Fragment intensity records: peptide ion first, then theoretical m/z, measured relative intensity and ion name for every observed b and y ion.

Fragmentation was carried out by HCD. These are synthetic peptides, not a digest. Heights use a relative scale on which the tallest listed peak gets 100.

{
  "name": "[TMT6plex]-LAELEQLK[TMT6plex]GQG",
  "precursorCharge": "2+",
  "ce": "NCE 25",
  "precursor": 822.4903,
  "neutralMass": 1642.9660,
  "ions": [[343.254, 28, "b1"], [414.291, 17, "b2"], [543.334, 25, "b3"], [618.377, 17, "y4"], [651.367, 6, "y10(2+)"], [656.418, 15, "b4"], [692.434, 100, "b8(2+)"], [720.945, 17, "b9(2+)"], [731.461, 10, "y5"], [784.974, 87, "b10(2+)"], [785.461, 21, "b5"], [859.520, 18, "y6"], [913.519, 11, "b6"], [1026.603, 9, "b7"], [1101.646, 14, "y8"], [1230.689, 5, "y9"], [1301.726, 10, "y10"]]
}

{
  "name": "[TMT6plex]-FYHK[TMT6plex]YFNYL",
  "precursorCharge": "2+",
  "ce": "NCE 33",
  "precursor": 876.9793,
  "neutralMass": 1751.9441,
  "ions": [[377.239, 41, "b1"], [517.813, 45, "b4(2+)"], [540.302, 25, "b2"], [599.345, 57, "b5(2+)"], [672.879, 56, "b6(2+)"], [677.361, 24, "b3"], [729.900, 100, "b7(2+)"], [811.432, 41, "b8(2+)"], [1076.598, 24, "y6"], [1213.657, 13, "y7"], [1376.720, 11, "y8"]]
}

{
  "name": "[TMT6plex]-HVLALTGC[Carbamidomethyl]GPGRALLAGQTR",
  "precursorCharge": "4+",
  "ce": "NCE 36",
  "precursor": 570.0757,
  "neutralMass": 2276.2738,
  "ions": [[175.119, 8, "y1"], [184.118, 2, "b1(2+)"], [233.652, 9, "b2(2+)"], [276.167, 2, "y2"], [290.194, 30, "b3(2+)"], [325.713, 41, "b4(2+)"], [367.229, 47, "b1"], [380.560, 1, "y11(3+)"], [382.255, 2, "b5(2+)"], [404.225, 1, "y3"], [432.779, 3, "b6(2+)"], [461.247, 7, "y4"], [466.298, 62, "b2"], [532.284, 17, "y5"], [570.336, 100, "y11(2+)"], [579.382, 28, "b3"], [598.847, 40, "y12(2+)"], [645.368, 11, "y6"], [650.419, 60, "b4"], [678.862, 27, "y13(2+)"], [707.373, 93, "y14(2+)"], [757.896, 97, "y15(2+)"], [760.422, 3, "b13(2+)"], [814.438, 27, "y16(2+)"], [816.964, 3, "b14(2+)"], [829.489, 8, "y8"], [849.957, 35, "y17(2+)"], [906.499, 4, "y18(2+)"]]
}

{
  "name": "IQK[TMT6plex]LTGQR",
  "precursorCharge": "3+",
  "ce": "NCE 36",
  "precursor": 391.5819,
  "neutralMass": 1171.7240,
  "ions": [[175.119, 52, "y1"], [242.150, 14, "b2"], [300.208, 18, "b3(2+)"], [303.178, 4, "y2"], [360.199, 37, "y3"], [461.247, 55, "y4"], [466.298, 100, "y6(2+)"], [530.327, 52, "y7(2+)"], [574.331, 34, "y5"], [599.408, 10, "b3"]]
}

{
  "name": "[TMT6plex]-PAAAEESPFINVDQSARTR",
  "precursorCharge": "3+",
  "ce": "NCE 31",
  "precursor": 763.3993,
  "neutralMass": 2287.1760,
  "ions": [[175.119, 15, "y1"], [252.156, 1, "y4(2+)"], [276.167, 5, "y2"], [295.672, 2, "y5(2+)"], [359.701, 100, "y6(2+)"], [398.260, 8, "b2"], [466.749, 4, "y8(2+)"], [469.297, 11, "b3"], [523.771, 4, "y9(2+)"], [540.334, 10, "b4"], [580.313, 3, "y10(2+)"], [669.377, 17, "b5"], [702.373, 11, "y12(2+)"], [718.395, 13, "y6"], [745.889, 21, "y13(2+)"], [798.419, 23, "b6"], [810.410, 12, "y14(2+)"], [833.422, 8, "y7"], [874.932, 7, "y15(2+)"], [885.452, 37, "b7"], [910.450, 13, "y16(2+)"], [932.491, 6, "y8"], [945.969, 13, "y17(2+)"], [981.487, 7, "y18(2+)"], [982.504, 3, "b8"], [1007.016, 4, "b17(2+)"], [1046.534, 7, "y9"], [1129.573, 15, "b9"], [1242.657, 4, "b10"], [1570.795, 16, "b13"]]
}

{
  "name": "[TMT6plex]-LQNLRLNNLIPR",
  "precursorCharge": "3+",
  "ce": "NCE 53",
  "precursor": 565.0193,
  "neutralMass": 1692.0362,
  "ions": [[175.119, 100, "y1"], [193.132, 4, "y3(2+)"], [272.172, 97, "y2"], [343.254, 80, "b1"], [385.256, 15, "y3"], [427.774, 22, "b5(2+)"], [471.313, 75, "b2"], [484.316, 4, "b6(2+)"], [541.338, 33, "b7(2+)"], [585.356, 67, "b3"], [598.359, 38, "b8(2+)"], [612.383, 11, "y5"], [698.440, 18, "b4"], [726.426, 14, "y6"], [839.510, 12, "y7"], [1081.668, 2, "b7"], [1195.711, 2, "b8"]]
}

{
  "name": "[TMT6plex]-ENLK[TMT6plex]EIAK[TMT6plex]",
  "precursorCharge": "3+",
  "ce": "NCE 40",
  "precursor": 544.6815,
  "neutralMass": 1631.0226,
  "ions": [[359.213, 65, "b1"], [376.276, 77, "y1"], [447.313, 87, "y2"], [472.302, 30, "b4(2+)"], [473.256, 61, "b2"], [523.852, 23, "y5(2+)"], [536.824, 100, "b5(2+)"], [560.397, 54, "y3"], [580.394, 24, "y6(2+)"], [586.340, 30, "b3"], [593.366, 46, "b6(2+)"], [628.884, 34, "b7(2+)"], [637.416, 59, "y7(2+)"], [689.440, 49, "y4"], [1072.640, 8, "b5"]]
}

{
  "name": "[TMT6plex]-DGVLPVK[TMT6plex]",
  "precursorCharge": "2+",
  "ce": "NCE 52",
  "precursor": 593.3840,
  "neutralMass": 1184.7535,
  "ions": [[345.197, 63, "b1"], [376.276, 41, "y1"], [402.219, 100, "b2"], [475.344, 8, "y2"], [501.287, 47, "b3"], [572.397, 15, "y3"], [614.371, 7, "b4"], [685.481, 1, "y4"]]
}

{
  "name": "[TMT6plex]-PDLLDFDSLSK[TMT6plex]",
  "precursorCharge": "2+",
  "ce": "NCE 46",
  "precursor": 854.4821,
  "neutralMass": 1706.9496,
  "ions": [[327.223, 1, "b1"], [376.276, 18, "y1"], [442.250, 100, "b2"], [463.308, 17, "y2"], [555.334, 20, "b3"], [576.392, 4, "y3"], [663.424, 11, "y4"], [668.418, 7, "b4"], [778.451, 2, "y5"], [783.445, 20, "b5"], [925.519, 3, "y6"], [930.513, 1, "b6"], [1040.546, 1, "y7"], [1045.540, 6, "b7"], [1132.572, 1, "b8"]]
}

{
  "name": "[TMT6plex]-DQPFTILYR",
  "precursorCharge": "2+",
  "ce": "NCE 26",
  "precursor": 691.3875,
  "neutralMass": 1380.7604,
  "ions": [[175.119, 75, "y1"], [338.182, 7, "y2"], [345.197, 100, "b1"], [451.266, 8, "y3"], [473.256, 67, "b2"], [564.350, 7, "y4"], [570.308, 4, "b3"], [665.398, 6, "y5"], [717.377, 10, "b4"], [812.466, 5, "y6"], [818.425, 28, "b5"], [909.519, 71, "y7"], [931.509, 47, "b6"], [1037.578, 74, "y8"], [1044.593, 51, "b7"], [1207.656, 35, "b8"]]
}

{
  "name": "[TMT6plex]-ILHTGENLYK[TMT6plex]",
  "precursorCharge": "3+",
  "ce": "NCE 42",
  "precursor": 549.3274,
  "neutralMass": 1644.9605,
  "ions": [[297.202, 34, "b3(2+)"], [343.254, 47, "b1"], [347.726, 18, "b4(2+)"], [376.237, 9, "b5(2+)"], [376.276, 50, "y1"], [440.758, 19, "b6(2+)"], [456.338, 100, "b2"], [497.780, 16, "b7(2+)"], [539.339, 64, "y2"], [593.397, 21, "b3"], [652.423, 13, "y3"], [694.445, 2, "b4"], [751.466, 2, "b5"], [766.466, 8, "y4"], [880.509, 2, "b6"], [895.509, 2, "y5"], [952.530, 3, "y6"], [994.552, 2, "b7"], [1053.578, 1, "y7"]]
}

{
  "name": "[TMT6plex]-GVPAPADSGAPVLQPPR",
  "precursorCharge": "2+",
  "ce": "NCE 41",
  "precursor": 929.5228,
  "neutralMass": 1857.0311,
  "ions": [[175.119, 10, "y1"], [272.172, 4, "y2"], [287.192, 100, "b1"], [369.224, 29, "y3"], [386.260, 66, "b2"], [483.313, 6, "b3"], [497.283, 6, "y4"], [554.350, 20, "b4"], [610.367, 5, "y5"], [709.436, 1, "y6"], [722.440, 2, "b6"], [806.488, 16, "y7"], [837.467, 5, "b7"], [877.525, 2, "y8"], [924.499, 1, "b8"], [934.547, 5, "y9"], [981.520, 3, "b9"], [1021.579, 36, "y10"], [1052.557, 7, "b10"], [1136.606, 4, "y11"], [1207.643, 3, "y12"], [1304.696, 9, "y13"], [1375.733, 2, "y14"], [1472.786, 16, "y15"]]
}

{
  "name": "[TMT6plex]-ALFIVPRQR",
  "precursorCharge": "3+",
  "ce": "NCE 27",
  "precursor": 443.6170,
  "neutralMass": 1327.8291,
  "ions": [[175.119, 27, "y1"], [278.669, 27, "y4(2+)"], [301.207, 6, "b1"], [303.178, 5, "y2"], [328.204, 10, "y5(2+)"], [384.746, 4, "y6(2+)"], [414.291, 20, "b2"], [458.280, 4, "y7(2+)"], [459.279, 2, "y3"], [513.837, 21, "b7(2+)"], [514.822, 15, "y8(2+)"], [556.331, 52, "y4"], [561.360, 94, "b3"], [577.866, 27, "b8(2+)"], [655.400, 5, "y5"], [674.444, 100, "b4"], [768.484, 4, "y6"], [773.512, 14, "b5"]]
}